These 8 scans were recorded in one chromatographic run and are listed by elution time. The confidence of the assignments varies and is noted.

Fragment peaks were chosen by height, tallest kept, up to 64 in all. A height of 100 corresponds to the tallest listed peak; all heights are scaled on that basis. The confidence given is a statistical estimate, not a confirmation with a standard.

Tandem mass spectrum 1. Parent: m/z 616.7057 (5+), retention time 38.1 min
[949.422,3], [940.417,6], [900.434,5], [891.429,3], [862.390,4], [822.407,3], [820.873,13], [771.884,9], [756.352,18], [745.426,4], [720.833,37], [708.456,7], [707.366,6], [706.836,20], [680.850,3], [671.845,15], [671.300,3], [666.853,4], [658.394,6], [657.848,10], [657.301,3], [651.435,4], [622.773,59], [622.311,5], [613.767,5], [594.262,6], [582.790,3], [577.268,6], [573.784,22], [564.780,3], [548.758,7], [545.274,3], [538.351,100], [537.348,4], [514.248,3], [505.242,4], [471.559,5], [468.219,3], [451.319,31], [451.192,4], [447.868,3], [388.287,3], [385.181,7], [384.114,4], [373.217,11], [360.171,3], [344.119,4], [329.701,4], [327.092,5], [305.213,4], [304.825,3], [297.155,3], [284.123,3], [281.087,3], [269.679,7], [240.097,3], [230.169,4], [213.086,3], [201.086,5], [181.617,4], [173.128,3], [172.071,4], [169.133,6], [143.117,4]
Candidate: (tmtpro)-RQS(ph)SPSC(cam)GPVAETSSIGNGDGISK(tmtpro)
Probability correct: 65%
Alternatives: (tmtpro)-RQSS(ph)PSC(cam)GPVAETSSIGNGDGISK(tmtpro) (confidence 30%)
Positional isomers that this scan does not fully resolve.
Annotated peaks, assuming the first:
  172.07 GN internal
  201.09 AE internal
  269.68 y2(2+)
  305.21 cleaved tag
  329.70 b3-H3PO4(2+)
  344.12 GNGD internal
  373.22 b4-H3PO4(2+)
  451.32 y1
  505.24 b6-H2O(2+)
  514.25 b6(2+)
  538.35 y2
  545.27 b7-H3PO4(2+)
  573.78 b8-H3PO4(2+)
  594.26 b7(2+)
  613.77 b8-H2O(2+)
  622.31 b9-H3PO4(2+)
  622.77 b8(2+)
  651.44 y3
  658.39 b3-H3PO4
  671.30 b9(2+)
  671.85 b10-H3PO4(2+)
  707.37 b11-H3PO4(2+)
  708.46 y4
  720.83 b10(2+)
  745.43 b4-H3PO4
  756.35 b11(2+)
  771.88 b12-H3PO4(2+)
  820.87 b12(2+)
  822.41 b13-H3PO4(2+)
  862.39 b13-H2O(2+)
  949.42 b15-H2O(2+)

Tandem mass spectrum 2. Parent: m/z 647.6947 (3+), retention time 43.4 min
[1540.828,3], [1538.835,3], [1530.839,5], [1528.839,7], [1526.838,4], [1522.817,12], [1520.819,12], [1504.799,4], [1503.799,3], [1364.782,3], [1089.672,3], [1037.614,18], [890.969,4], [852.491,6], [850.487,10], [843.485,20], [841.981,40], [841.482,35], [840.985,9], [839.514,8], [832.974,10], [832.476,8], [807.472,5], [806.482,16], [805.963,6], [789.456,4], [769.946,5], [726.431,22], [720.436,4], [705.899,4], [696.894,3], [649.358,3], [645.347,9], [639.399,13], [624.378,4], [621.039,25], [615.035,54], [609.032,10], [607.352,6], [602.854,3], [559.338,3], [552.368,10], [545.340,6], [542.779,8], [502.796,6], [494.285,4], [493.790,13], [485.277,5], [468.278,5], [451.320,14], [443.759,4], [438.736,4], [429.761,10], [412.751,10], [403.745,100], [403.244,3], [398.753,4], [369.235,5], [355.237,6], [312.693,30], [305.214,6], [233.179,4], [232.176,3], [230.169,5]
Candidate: (tmtpro)-YRLS(ph)PTLSSTK(tmtpro)
Probability correct: 99%
Alternatives: none found
Annotated peaks:
  305.21 cleaved tag
  312.69 b2(2+)
  369.24 b3(2+)
  403.75 b4-H3PO4(2+)
  451.32 y1
  468.28 b1
  502.80 b6-H3PO4(2+)
  542.78 b6-H2O(2+)
  552.37 y2
  559.34 b7-H3PO4(2+)
  602.85 b8-H3PO4(2+)
  607.35 b2-NH3
  615.04 parent-H3PO4(3+)
  624.38 b2
  639.40 y3
  696.89 b10-H3PO4(2+)
  720.44 b3-NH3
  726.43 y4
  806.48 b4-H3PO4
  839.51 y5
  1037.61 y7

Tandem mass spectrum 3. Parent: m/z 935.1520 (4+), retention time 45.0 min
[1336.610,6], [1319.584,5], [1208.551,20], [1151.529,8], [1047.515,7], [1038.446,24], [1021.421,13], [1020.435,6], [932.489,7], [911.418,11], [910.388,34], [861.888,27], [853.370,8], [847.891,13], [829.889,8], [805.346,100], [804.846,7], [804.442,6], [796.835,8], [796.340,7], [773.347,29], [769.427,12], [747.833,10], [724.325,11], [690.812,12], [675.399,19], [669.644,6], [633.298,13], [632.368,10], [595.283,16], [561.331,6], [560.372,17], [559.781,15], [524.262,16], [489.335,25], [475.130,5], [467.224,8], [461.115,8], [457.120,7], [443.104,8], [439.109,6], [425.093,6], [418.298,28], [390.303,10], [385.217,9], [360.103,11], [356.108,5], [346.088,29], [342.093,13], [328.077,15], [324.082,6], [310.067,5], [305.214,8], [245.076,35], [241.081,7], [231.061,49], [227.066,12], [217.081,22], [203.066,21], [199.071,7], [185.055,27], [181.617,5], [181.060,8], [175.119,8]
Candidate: (tmtpro)-QQAHY(ph)DAM(ox)DNDIVQGAEDQGIQGEEGAYER
Probability correct: 90%
Alternatives: none found
Annotated peaks:
  175.12 y1
  305.21 cleaved tag
  385.22 b4(2+)
  467.22 y3
  561.33 b2
  595.28 y5
  632.37 b3
  724.33 y6
  769.43 b4
  853.37 y7
  910.39 y8
  1020.44 y9-H2O
  1021.42 y9-NH3
  1038.45 y9
  1151.53 y10
  1208.55 y11
  1319.58 y12-NH3
  1336.61 y12

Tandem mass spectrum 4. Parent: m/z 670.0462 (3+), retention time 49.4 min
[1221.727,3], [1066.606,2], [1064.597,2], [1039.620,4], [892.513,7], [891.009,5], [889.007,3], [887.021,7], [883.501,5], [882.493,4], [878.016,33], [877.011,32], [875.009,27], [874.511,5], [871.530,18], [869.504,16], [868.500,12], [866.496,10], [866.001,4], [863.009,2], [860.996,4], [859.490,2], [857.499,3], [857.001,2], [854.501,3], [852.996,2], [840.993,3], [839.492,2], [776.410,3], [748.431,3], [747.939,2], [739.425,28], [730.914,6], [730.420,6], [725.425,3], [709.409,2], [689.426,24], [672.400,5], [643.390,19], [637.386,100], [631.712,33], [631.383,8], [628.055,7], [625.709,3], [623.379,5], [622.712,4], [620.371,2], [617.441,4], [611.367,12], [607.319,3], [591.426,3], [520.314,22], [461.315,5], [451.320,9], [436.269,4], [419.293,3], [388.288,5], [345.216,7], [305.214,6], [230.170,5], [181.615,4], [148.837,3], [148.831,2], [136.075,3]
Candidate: (tmtpro)-RIDIS(ph)PSTFRK(tmtpro)
Probability correct: 90%
Alternatives: none found
Annotated peaks:
  305.21 cleaved tag
  345.22 b3(2+)
  436.27 b5-H3PO4(2+)
  451.32 y1
  461.32 b1
  520.31 y6(2+)
  611.37 y8-H3PO4(2+)
  637.39 parent-H3PO4(3+)
  672.40 b3-NH3
  689.43 b3
  725.43 y10-H3PO4(2+)
  730.42 b10-H3PO4(2+)
  871.53 b5-H3PO4
  1039.62 y6
  1221.73 y8-H3PO4

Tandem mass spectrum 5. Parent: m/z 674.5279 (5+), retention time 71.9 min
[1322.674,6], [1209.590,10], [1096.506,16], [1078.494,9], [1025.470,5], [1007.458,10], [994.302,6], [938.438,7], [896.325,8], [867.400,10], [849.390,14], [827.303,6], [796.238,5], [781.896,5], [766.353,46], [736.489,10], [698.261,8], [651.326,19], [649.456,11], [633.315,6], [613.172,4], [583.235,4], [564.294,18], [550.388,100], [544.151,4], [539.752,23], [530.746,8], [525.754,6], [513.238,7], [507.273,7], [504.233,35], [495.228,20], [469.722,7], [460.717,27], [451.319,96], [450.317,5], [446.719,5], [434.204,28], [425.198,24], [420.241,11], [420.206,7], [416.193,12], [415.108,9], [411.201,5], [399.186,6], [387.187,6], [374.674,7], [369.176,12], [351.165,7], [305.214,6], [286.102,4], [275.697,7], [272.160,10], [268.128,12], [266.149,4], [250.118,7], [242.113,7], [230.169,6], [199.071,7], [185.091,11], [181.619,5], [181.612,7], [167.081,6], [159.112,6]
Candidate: (tmtpro)-DSGSDTASAIIPSTTPS(ph)VDSDDESVVK(tmtpro)
Probability correct: 35%
Alternatives: (tmtpro)-DSGSDTASAIIPSTTPSVDS(ph)DDESVVK(tmtpro) (confidence 30%); (tmtpro)-DSGSDTASAIIPSTT(ph)PSVDSDDESVVK(tmtpro) (confidence 15%); (tmtpro)-DSGSDTASAIIPS(ph)TTPSVDSDDESVVK(tmtpro) (confidence 5%)
Positional isomers that this scan does not fully resolve.
Annotated peaks, assuming the first:
  167.08 PS-H2O internal
  185.09 PS internal
  272.16 SAI internal
  275.70 y2(2+)
  305.21 cleaved tag
  387.19 PSTT internal
  420.24 b1
  451.32 y1
  507.27 b2
  550.39 y2
  564.29 b3
  633.32 b4-H2O
  649.46 y3
  651.33 b4
  736.49 y4
  766.35 b5
  781.90 y12-H3PO4(2+)
  849.39 b6-H2O
  867.40 b6
  938.44 b7
  1007.46 b8-H2O
  1025.47 b8
  1078.49 b9-H2O
  1096.51 b9
  1209.59 b10
  1322.67 b11

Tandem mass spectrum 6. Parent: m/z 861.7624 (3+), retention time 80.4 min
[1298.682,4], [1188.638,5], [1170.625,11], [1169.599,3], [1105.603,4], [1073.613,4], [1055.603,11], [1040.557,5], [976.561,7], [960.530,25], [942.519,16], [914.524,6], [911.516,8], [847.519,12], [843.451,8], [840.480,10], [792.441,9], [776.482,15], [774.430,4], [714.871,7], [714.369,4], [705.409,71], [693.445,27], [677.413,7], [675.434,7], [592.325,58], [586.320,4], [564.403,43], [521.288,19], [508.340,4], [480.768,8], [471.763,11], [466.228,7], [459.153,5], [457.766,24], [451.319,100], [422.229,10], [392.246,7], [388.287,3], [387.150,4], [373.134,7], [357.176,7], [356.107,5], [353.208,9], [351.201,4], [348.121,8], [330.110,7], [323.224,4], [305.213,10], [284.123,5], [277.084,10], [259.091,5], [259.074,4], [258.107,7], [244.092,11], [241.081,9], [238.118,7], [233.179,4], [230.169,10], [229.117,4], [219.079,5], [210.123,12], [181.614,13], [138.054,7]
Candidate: (tmtpro)-SEALSS(ph)VLDQEEAM(ox)EIK(tmtpro)
Probability correct: 98%
Alternatives: none found
Annotated peaks:
  219.08 AM(ox) internal
  229.12 LD internal
  241.08 EE-H2O internal
  244.09 DQ internal
  258.11 QE internal
  259.07 M(ox)E-H2O internal
  259.09 EE internal
  277.08 M(ox)E internal
  305.21 cleaved tag
  330.11 EAM(ox)-H2O internal
  348.12 EAM(ox) internal
  357.18 LDQ internal
  373.13 DQE internal
  387.15 QEE internal
  392.25 b1
  451.32 y1
  521.29 b2
  564.40 y2
  592.33 b3
  675.43 y3-H2O
  677.41 a4
  693.45 y3
  705.41 b4
  774.43 b5-H2O
  776.48 y4-CH4SO
  792.44 b5
  840.48 y4
  847.52 y5-CH4SO
  911.52 y5
  960.53 b7-H3PO4
  976.56 y6-CH4SO
  1040.56 y6
  1073.61 b8-H3PO4
  1105.60 y7-CH4SO
  1169.60 y7
  1188.64 b9-H3PO4

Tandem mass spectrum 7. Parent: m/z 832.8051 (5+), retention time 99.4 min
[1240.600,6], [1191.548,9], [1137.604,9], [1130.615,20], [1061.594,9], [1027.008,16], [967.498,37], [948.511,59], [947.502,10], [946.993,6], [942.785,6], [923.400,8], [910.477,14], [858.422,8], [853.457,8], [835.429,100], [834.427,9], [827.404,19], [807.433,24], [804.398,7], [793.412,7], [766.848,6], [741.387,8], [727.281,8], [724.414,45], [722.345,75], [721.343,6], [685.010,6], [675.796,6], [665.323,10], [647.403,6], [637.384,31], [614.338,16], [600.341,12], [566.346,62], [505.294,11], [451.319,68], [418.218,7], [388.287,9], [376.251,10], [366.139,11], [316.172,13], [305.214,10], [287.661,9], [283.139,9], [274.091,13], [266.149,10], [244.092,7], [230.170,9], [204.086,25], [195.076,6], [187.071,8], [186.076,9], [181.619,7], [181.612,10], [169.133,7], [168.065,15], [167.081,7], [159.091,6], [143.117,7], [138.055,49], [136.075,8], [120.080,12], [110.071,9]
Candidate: (tmtpro)-AEC(cam)GLLLS(ph)PVSGDVHAC(cam)PFGGSVGDGVGIGGESADK(tmtpro)
Probability correct: 98%
Alternatives: none found
Annotated peaks:
  110.07 imm(H)
  120.08 imm(F)
  187.07 GE internal
  244.09 GGE internal
  305.21 cleaved tag
  376.25 b1
  451.32 y1
  505.29 b2
  566.35 y2
  637.38 y3
  665.32 b3
  722.35 b4
  724.41 y4
  807.43 a5
  835.43 b5
  853.46 y5
  910.48 y6
  946.99 b16-H3PO4(2+)
  947.50 b16-H3PO4(2+) iso1
  948.51 b6
  967.50 y7
  1027.01 b17-H3PO4(2+)
  1061.59 b7
  1130.62 b8-H3PO4
  1137.60 y9

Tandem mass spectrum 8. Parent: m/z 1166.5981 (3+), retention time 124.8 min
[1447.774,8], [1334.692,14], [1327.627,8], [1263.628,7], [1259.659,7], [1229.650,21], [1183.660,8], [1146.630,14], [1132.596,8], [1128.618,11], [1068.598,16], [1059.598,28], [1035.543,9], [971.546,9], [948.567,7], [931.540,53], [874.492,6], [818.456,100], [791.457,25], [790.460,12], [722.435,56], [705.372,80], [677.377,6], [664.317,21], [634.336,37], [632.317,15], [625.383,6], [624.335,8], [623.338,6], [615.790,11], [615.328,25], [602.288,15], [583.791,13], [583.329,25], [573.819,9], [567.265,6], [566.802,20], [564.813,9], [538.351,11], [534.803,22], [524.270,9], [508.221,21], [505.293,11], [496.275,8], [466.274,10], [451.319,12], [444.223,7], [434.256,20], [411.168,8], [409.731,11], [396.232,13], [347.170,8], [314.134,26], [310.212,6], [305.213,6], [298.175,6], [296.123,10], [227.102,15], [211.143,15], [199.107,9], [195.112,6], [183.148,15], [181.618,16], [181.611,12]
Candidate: (tmtpro)-EAEALLQSMGLTPESPIVPPPM(ox)S(ph)PSSK(tmtpro)
Probability correct: 99%
Alternatives: none found
Annotated peaks:
  183.15 PI-CO internal
  195.11 PP internal
  199.11 TP internal
  211.14 PI internal
  227.10 PE internal
  296.12 PES-H2O internal
  298.18 SPI internal
  305.21 cleaved tag
  310.21 PIV internal
  314.13 PES internal
  396.23 y5-H3PO4(2+)
  434.26 b1
  451.32 y1
  505.29 b2
  524.27 PESPI internal
  538.35 y2
  566.80 y8-H3PO4(2+)
  567.27 y7(2+)
  583.79 y8-CH4SO(2+)
  615.33 y9-H3PO4(2+)
  615.79 y8(2+)
  623.34 PESPIV internal
  625.38 y3
  632.32 y9-CH4SO(2+)
  634.34 b3
  664.32 y9(2+)
  677.38 a4
  705.37 b4
  722.44 y4
  790.46 a5
  791.46 y5-H3PO4
  818.46 b5
  931.54 b6
  1035.54 y7-H3PO4
  1059.60 b7
  1128.62 b8-H2O
  1132.60 y8-H3PO4
  1146.63 b8
  1229.65 y9-H3PO4
  1259.66 b9-H2O
  1263.63 y9-CH4SO
  1327.63 y9
  1334.69 b10
  1447.77 b11

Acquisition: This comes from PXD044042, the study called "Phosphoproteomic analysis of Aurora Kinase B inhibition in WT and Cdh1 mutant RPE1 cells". The analysed material came from Homo sapiens. Sample details: strain: RPE1; material: cells; tmt mix: wild type and Cdh1 mutant, barasertib and untreated. The digesting enzyme was trypsin. Acquisition details: instrument Orbitrap Eclipse, fragmentation HCD.